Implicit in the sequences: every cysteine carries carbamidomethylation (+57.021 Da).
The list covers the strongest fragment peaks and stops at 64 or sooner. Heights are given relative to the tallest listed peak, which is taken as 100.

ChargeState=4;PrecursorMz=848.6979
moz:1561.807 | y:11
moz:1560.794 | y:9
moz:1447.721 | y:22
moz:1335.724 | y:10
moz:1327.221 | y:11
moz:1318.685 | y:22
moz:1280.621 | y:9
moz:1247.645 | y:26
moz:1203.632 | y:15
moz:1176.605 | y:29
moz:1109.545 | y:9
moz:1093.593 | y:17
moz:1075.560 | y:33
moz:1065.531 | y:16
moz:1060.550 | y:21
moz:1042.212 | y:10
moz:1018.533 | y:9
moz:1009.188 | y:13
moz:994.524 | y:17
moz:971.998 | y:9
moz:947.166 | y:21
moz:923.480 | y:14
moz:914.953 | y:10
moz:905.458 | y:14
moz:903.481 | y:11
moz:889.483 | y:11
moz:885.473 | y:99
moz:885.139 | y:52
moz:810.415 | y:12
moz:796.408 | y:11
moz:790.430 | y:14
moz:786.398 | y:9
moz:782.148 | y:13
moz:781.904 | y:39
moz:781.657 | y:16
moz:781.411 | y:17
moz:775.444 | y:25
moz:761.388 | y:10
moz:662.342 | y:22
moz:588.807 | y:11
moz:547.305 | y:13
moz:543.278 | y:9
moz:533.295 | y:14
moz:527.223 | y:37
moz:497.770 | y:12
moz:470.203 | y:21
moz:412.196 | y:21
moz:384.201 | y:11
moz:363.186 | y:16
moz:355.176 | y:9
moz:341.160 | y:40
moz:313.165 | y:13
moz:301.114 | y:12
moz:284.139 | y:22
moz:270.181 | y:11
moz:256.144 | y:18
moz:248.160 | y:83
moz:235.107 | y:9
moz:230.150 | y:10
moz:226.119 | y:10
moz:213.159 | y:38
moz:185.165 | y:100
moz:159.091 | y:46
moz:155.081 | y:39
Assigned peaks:
mz,ion
248.16,y2 +TK
363.19,y3 +D
533.30,y5 +AV
662.34,y6 +E
790.43,y7 +K
905.46,y8 +D
1018.53,y9 +L
1075.56,y10 +G
1176.61,y11 +T
588.81,y11²⁺
1247.65,y12 +A
1318.69,y13 +A
1447.72,y14 +E
1560.79,y15 +I
994.52,y19²⁺
1327.22,y25²⁺
885.14,y25³⁺
947.17,y27³⁺ +AD
1009.19,y28³⁺ +W
1561.81,y29²⁺ +P
1060.55,y30³⁺ +G
213.16,b2 +IV
270.18,b3 +G
230.15,y2-H2O
885.47,y17-H2O²⁺
185.17,a2
155.08,internal GP
256.14,internal PW-CO
284.14,internal PW
341.16,internal GPW
355.18,internal PWA
412.20,internal GPWA
470.20,internal PWAD
159.09,imm(W)
Proposed sequence: IVGPWADPSIRPDLSQVIEAATGLDKEAVDTK
Certainty: 0.99
Mods: none | Molecular formula: C150H243N39O50 | Error: -1.4 ppm | Intensity explained: 69% | Cleavages seen: 19 of 31 | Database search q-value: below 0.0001 | Protein: AsmA family protein (SPO0945, Q5LUV7) | Position in protein: 568-599 | Observed mass: 3390.762 Da | Order not fixed by the main ion series: I1-V2, A6-D7, P8-D13, L14-V17, A28-V29, T31-K32

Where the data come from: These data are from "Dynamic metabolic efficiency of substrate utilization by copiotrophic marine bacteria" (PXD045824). Organisms in this study: Alteromonas macleodii and Ruegeria pomeroyi DSS-3. Sample conditions: strain: DSS-3; material: cells; medium: glucose + acetate. Digestion protease: trypsin. The mass spectrometer used for acquisition was Orbitrap Fusion.